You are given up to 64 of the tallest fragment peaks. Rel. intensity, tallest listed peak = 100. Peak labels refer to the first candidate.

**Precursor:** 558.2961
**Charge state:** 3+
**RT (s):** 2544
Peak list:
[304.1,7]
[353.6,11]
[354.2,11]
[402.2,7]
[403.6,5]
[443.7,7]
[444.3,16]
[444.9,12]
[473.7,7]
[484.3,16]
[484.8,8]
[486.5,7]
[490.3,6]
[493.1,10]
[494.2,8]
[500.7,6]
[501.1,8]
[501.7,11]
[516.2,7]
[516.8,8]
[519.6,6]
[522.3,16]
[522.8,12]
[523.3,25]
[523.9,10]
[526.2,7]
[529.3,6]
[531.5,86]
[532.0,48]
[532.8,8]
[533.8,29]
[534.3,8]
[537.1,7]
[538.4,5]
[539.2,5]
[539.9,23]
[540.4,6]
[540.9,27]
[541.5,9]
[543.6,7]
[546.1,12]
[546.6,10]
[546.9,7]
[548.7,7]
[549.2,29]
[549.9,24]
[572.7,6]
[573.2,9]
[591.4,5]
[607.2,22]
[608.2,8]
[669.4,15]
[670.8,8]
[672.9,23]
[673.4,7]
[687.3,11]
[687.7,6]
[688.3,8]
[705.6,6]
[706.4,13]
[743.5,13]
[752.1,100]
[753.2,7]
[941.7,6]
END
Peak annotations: 493.1 y4, 607.2 y5 +N, 706.4 y6 +V, 353.6 y6^2, 516.2 y9^2 +PEV, 573.2 y10^2 +L, 687.3 y12^2 +TK, 752.1 y13^2 +E, 501.7 y13^3, 529.3 b5, 484.3 b9^2, 533.8 b10^2 +V, 670.8 b12^2 +NC(cam), 608.2 y5 iso1
Top candidate: GIETKLPEVVNC(cam)SAR
Confidence: 99%
PTMs: carbamidomethylation on C12
Calculated monoisotopic mass: 1671.8614 Da
Precursor mass error: +3.0 ppm
Intensity explained: 29%
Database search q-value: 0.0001
Precursor neutral mass: 1671.866 Da

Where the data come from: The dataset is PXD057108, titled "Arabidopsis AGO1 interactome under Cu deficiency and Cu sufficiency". The sample was obtained from Arabidopsis thaliana. Conditions of this sample: strain: Col-0; material: seedlings; time: 12 days growth; extract: Strep-Tactin affinity purification of TST-AGO1 complexes. The protease used was trypsin. Acquisition details: instrument Orbitrap Fusion, fragmentation CID. The fragment scans are low resolution (about ±0.5 m/z).